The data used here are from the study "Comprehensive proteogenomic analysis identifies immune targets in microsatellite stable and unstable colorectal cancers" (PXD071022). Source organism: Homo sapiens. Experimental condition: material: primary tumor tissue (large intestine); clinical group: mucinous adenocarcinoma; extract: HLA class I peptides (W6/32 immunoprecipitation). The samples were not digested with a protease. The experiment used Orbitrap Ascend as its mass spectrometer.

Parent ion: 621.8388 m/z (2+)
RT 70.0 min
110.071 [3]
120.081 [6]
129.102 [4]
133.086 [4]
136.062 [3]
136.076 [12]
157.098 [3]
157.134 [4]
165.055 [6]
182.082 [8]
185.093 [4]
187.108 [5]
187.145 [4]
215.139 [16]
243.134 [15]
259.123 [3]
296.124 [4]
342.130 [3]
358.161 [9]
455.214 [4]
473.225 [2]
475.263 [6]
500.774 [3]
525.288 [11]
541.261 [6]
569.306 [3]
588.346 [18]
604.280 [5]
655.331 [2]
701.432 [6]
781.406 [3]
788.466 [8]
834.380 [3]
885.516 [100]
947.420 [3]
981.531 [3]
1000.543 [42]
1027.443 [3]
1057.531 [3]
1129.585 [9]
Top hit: IEDPSLLNSRV [0.99]
Chemical formula: C53H91N15O19
Monoisotopic mass: 1241.6616 Da
Matched intensity: 69%
Backbone bonds with an ion: 7 of 10
Species: Homo sapiens
Precursor neutral mass: 1241.663 Da
Peak labels:
y8	885.516
y9	1000.543
y5	588.346
a2	215.139
b2	243.134
y10	1129.585
b3	358.161
y7	788.466
y4	475.263
y6	701.432
b4	455.214
int. PS	185.093
int. PS-CO	157.098
y9²⁺	500.774
int. EDP	342.130
b6	655.331